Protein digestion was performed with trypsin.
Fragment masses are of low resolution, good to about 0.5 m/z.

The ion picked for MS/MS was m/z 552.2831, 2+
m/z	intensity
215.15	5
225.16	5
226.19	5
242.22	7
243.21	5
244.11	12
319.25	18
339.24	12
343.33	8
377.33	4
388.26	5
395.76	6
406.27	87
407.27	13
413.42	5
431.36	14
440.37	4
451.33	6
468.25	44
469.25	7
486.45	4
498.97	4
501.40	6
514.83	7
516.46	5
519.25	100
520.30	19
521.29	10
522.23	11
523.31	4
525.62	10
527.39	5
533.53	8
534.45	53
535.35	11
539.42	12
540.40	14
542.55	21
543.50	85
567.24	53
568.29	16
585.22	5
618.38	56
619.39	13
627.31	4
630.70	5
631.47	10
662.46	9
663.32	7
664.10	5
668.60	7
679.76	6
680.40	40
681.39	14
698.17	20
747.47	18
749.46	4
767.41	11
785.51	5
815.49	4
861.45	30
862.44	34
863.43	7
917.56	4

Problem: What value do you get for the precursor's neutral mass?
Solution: Computed: 1102.552 Da. Method: (m/z − 1.00728) × 2.

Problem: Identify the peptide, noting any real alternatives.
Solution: ELNEVLSGDK 0.99

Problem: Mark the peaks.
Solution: y5+ = 519.25 | y4+ = 406.27 | parent-H2O++ = 543.50 | y6+ = 618.38 | b5-H2O+ = 567.24 | b4-H2O+ = 468.25 | b6-H2O+ = 680.40 | y8+ = 861.45 | b6+ = 698.17 | y5+ 13C = 520.30 | y3+ = 319.25 | y7+ = 747.47 | y8++ = 431.36 | y4+ 13C = 407.27 | y6+ 13C = 619.39 | b3-H2O+ = 339.24 | y2-H2O+ = 244.11 | b7-H2O+ = 767.41 | y5-H2O+ = 501.40 | a2+ = 215.15 | b7+ = 785.51 | y4-H2O+ = 388.26 | b5+ = 585.22 | b2-H2O+ = 225.16 | b4+ = 486.45

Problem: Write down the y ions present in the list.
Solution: y3, y4, y5, y6, y7 and y8.

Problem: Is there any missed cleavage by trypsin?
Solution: Missed cleavages: none.